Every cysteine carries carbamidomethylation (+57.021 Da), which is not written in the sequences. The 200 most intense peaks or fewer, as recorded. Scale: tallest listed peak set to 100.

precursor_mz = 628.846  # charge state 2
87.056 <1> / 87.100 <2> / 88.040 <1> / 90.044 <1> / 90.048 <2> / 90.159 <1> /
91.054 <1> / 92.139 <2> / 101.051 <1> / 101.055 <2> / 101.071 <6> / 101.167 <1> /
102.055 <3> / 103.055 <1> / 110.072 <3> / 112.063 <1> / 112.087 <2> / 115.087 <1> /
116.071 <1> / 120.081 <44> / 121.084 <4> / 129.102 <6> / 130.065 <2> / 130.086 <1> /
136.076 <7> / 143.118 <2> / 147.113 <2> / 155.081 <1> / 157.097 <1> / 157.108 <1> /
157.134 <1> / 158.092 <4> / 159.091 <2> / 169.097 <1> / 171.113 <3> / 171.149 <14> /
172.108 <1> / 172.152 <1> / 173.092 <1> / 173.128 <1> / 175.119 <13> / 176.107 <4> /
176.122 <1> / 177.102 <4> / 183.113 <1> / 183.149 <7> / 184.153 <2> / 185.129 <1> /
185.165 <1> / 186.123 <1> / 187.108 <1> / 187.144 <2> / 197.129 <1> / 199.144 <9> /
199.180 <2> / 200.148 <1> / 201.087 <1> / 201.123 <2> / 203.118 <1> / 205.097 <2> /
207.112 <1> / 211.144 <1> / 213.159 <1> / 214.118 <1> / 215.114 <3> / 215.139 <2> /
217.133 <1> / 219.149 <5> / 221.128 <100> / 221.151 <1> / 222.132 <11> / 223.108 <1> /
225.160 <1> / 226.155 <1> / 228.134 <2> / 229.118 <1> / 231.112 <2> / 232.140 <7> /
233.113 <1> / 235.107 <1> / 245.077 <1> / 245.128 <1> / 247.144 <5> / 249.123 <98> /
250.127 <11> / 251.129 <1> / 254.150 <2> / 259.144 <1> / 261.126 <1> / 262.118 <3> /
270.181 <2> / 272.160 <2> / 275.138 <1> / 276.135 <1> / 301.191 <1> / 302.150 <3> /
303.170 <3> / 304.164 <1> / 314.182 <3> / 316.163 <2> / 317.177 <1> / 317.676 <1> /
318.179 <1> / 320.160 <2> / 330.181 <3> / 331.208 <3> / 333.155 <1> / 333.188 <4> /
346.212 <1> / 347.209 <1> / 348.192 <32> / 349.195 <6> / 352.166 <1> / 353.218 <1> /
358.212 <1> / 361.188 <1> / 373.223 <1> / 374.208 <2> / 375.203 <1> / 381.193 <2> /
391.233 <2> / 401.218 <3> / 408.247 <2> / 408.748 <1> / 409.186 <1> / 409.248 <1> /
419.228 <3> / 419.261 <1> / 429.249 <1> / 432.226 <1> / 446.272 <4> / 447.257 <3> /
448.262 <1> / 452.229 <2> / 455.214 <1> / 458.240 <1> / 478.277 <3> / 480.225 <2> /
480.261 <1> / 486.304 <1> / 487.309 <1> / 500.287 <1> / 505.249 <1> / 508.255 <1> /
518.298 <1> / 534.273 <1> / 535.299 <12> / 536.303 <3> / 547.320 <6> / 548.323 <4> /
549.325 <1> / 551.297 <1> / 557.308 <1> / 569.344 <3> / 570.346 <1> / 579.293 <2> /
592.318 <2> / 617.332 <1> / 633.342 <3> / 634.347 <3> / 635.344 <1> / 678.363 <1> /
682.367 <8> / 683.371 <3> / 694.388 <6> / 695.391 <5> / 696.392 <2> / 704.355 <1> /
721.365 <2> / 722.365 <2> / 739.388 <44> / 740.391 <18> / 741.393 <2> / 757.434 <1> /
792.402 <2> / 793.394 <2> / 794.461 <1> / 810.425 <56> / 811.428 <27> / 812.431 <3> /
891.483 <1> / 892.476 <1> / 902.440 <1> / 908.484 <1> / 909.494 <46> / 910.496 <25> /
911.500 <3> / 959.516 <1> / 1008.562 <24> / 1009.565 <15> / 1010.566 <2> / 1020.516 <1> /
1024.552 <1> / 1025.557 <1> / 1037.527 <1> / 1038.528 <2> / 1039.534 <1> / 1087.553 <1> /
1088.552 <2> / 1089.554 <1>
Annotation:
175.119	y(1)
232.140	y(2)
331.208	y(3)
478.277	y(4)
535.299	y(5)
682.367	y(6)
739.388	y(7)
810.425	y(8)
909.494	y(9)
1008.562	y(10)
249.123	b(2)
348.192	b(3)
447.257	b(4)
518.298	b(5)
157.108	y(1)-H2O
158.092	y(1)-NH3
215.114	y(2)-NH3
314.182	y(3)-NH3
722.365	y(7)-NH3
793.394	y(8)-NH3
231.112	b(2)-H2O
330.181	b(3)-H2O
429.249	b(4)-H2O
500.287	b(5)-H2O
557.308	b(6)-H2O
221.128	a(2)
129.102	int(VG-CO)
143.118	int(VA-CO)
157.097	int(VG)
171.113	int(VA)
171.149	int(VV-CO)
177.102	int(GF-CO)
199.144	int(VV)
205.097	int(GF)
219.149	int(FV-CO)
228.134	int(VAG)
247.144	int(FV)
262.118	int(GFG)
270.181	int(VVA)
276.135	int(AGF)
304.164	int(GFV)
333.155	int(AGFG)
346.212	int(FVV)
352.166	int(FGF)
361.188	int(GFVG)
375.203	int(VAGF)
409.186	int(GFGF)
112.087	immonium R-NH3
120.081	immonium F
121.084	immonium F iso1
172.152	int(VV-CO) iso1
176.122	y(1) iso1
200.148	int(VV) iso1
222.132	a(2) iso1
250.127	b(2) iso1
251.129	b(2) iso2
349.195	b(3) iso1
448.262	b(4) iso1
536.303	y(5) iso1
683.371	y(6) iso1
740.391	y(7) iso1
741.393	y(7) iso2
811.428	y(8) iso1
812.431	y(8) iso2
910.496	y(9) iso1
911.500	y(9) iso2
1009.565	y(10) iso1
1010.566	y(10) iso2
Putative peptide: TFVVAGFGFVGR
Reliability: 99%
Modifications: none
Elemental formula: C61H89N15O14
Share of listed intensity explained: 77%
Cleavages seen: 10 of 11
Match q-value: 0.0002
Taxon: Coprothermobacter proteolyticus

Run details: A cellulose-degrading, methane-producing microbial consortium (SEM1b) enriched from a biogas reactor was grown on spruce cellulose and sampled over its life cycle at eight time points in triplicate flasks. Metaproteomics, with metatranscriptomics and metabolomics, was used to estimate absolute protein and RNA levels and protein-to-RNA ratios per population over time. Sample details: organism: SEM1b microbial consortium (Ruminiclostridium thermocellum, Coprothermobacter proteolyticus, Methanothermobacter thermautotrophicus and others); material: cells from culture; medium: spruce cellulose medium; time: 23 h. The protease used was trypsin. Spectra were acquired by HCD fragmentation; the instrument was Q Exactive.